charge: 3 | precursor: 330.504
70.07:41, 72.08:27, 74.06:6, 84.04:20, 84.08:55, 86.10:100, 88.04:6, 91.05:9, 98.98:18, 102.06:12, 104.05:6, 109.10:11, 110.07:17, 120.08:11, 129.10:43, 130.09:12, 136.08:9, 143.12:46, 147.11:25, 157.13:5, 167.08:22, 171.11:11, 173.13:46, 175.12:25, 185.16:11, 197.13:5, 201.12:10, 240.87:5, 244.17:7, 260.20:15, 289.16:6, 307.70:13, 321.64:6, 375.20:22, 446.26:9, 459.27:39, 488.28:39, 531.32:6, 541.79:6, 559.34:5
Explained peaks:
70.07  immonium P
74.06  y1^2+
84.04  immonium E-H2O
84.08  immonium K-NH3
86.10  immonium L/I
88.04  immonium D
102.06  a1
104.05  immonium M
129.10  y1-H2O
130.09  y1-NH3
147.11  y1
260.20  y2
307.70  y5^2+
Assignment: EMDPEKLK
Match probability: 0.85
Also possible: none of these 0.15
Modifications: none
Molecular formula: C42H72N10O15S
Share of listed intensity explained: 45%
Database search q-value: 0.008

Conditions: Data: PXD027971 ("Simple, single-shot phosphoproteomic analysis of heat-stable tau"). Organisms in this study: Macaca mulatta and Rattus norvegicus. The sample: material: dorsolateral prefrontal cortex; time: 19.5 years of age; age group: aged, low tau phosphorylation; extract: heat-stable fraction, total lysate (unenriched). Proteolysis was carried out with trypsin. What were the spectra measured on? Q Exactive.